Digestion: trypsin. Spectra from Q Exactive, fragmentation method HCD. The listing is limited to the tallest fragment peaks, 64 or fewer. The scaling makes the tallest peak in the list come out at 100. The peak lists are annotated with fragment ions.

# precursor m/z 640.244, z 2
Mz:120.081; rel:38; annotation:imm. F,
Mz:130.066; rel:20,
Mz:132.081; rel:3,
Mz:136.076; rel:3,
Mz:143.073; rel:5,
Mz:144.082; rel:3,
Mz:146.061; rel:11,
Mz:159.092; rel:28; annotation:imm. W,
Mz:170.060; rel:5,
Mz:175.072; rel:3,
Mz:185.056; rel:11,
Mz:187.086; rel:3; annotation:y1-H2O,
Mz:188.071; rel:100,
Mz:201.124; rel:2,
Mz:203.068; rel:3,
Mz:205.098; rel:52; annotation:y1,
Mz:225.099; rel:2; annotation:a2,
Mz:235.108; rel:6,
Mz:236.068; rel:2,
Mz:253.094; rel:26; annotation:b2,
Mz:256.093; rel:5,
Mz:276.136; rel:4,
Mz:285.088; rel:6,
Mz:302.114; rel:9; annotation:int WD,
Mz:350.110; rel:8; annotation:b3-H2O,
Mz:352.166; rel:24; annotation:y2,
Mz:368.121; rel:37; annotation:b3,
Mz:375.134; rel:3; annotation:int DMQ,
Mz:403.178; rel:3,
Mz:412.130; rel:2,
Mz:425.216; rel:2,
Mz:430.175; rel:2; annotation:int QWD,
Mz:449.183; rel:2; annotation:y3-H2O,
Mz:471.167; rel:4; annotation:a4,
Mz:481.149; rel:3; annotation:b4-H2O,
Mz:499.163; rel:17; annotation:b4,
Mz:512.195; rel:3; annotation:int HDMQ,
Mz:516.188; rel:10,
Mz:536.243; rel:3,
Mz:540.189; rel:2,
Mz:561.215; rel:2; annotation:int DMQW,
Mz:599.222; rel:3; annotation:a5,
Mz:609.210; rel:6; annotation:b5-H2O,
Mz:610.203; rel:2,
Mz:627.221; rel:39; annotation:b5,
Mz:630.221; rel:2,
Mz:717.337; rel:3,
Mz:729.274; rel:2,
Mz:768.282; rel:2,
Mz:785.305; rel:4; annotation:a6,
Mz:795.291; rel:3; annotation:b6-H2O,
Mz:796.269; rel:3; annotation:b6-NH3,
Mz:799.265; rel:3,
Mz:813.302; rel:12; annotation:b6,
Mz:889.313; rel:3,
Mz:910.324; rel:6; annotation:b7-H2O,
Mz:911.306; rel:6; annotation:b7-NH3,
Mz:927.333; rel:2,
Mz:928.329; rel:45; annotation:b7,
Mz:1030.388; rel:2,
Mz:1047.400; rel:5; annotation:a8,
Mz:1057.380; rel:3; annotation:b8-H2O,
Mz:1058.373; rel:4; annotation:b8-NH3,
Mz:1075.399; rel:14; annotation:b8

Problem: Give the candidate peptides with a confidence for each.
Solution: DHDMQWDFW (secure)

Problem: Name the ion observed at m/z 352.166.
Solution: At m/z 352.166: y2, corresponding to the last 2 residues (FW), charge 1+.

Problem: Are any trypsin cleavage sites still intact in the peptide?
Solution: Zero.